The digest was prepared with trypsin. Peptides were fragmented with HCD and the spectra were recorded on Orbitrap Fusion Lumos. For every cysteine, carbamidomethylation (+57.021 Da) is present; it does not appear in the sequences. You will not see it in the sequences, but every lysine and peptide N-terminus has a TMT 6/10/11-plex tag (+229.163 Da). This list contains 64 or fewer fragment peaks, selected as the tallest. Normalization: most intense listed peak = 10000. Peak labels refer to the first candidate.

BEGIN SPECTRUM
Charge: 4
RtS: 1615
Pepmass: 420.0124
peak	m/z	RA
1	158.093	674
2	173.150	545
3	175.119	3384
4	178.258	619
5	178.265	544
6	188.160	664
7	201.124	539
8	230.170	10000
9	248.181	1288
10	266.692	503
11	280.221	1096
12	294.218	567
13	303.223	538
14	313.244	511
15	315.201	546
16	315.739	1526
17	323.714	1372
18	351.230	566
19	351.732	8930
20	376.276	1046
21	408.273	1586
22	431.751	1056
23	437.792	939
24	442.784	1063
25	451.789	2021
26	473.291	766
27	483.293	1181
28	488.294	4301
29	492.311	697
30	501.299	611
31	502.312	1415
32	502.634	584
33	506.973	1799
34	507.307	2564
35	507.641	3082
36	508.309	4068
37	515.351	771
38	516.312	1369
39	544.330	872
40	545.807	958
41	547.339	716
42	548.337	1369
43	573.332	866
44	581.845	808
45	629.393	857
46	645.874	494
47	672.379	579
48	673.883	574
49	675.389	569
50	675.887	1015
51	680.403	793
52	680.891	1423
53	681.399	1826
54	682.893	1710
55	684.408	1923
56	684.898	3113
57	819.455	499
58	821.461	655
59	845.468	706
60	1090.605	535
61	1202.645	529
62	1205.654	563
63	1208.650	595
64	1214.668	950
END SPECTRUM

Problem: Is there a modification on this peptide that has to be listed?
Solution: No, nothing to report.

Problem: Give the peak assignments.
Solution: y1 +R 175.119, y2^2+ +K 266.692, y3^2+ +N 323.714, y5^2+ +SE 431.751, y6^2+ +I 488.294, y7 +D 1090.605, y7^2+ 545.807, b1^2+ +K 294.218, b2^2+ +D 351.732, b3^2+ +I 408.273, b4^2+ +S 451.789, b5^2+ +E 516.312, b6^2+ +N 573.332, y1-NH3 158.093, y2-NH3 515.351, y3-NH3 629.393, y3-NH3^2+ 315.201, y5-NH3 845.468, b4-H2O^2+ 442.784, b5-H2O^2+ 507.307, cleaved tag 230.170

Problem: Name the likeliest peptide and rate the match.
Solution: KDISENKR - confident, 99%

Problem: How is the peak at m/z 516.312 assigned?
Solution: Peak m/z 516.312 -> b5^2+: the first 5 residues (KDISE), charge 2+.

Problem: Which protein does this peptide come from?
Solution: Heat shock cognate 71 kDa protein (HSPA8, P19378), residues 251 to 258 (shared; other genes: 4).

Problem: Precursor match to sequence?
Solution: The theoretical value, m/z 420.0120, yields a relative error of +0.9 ppm.